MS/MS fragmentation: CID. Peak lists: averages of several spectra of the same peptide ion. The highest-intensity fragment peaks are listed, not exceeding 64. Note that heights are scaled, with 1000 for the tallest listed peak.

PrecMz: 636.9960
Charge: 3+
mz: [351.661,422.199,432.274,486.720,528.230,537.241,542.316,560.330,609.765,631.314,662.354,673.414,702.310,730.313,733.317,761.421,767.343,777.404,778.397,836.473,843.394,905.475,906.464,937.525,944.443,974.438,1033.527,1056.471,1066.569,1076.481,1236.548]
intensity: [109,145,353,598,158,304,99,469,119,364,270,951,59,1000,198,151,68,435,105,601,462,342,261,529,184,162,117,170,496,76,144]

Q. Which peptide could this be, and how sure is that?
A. PSREEMIETYLQTLAK
Reliability: confident

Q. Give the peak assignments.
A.
y4	432.27
y5	560.33
y6	673.41
y7	836.47
y8	937.53
y9	1066.57
y15²⁺	906.46
b6	730.31
b7	843.39
b7²⁺	422.20
b8²⁺	486.72
b9²⁺	537.24
b10	1236.55
y5-H2O	542.32
b9-NH3	1056.47
b9-H2O²⁺	528.23
b10-H2O²⁺	609.77
a6	702.31
precursor-NH3³⁺	631.31